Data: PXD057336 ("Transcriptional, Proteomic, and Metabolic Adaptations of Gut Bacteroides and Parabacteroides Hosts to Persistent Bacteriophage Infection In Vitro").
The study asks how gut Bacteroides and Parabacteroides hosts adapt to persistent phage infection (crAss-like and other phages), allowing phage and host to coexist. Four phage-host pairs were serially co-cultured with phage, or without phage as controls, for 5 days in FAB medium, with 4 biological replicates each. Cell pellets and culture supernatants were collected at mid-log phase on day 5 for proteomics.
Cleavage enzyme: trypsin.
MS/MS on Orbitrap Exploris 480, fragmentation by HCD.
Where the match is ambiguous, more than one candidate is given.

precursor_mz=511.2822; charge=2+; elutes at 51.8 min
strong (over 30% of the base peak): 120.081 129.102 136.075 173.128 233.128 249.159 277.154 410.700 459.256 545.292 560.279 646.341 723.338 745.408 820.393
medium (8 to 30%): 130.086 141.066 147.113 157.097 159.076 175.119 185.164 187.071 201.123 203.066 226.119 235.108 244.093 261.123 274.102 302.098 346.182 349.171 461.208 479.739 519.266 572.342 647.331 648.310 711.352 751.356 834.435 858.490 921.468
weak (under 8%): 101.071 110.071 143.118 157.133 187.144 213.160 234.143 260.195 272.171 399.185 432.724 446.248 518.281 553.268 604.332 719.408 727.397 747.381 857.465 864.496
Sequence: YLVTPVSDK
Conf.: tentative
Close rivals: YIVTPVSDK [tentative]
Leucine and isoleucine cannot be told apart here.
Measured neutral mass: 1020.550 Da
What each peak is, assuming the first:
imm(Y): 136.075
a2: 249.159
y7: 745.408
b4-H2O: 459.256
y1-H2O: 129.102
y5: 545.292
y6: 646.341
b2: 277.154
y1: 147.113
y8: 858.490
y1-NH3: 130.086
y3: 349.171
y7-H2O: 727.397
internal PVSD: 399.185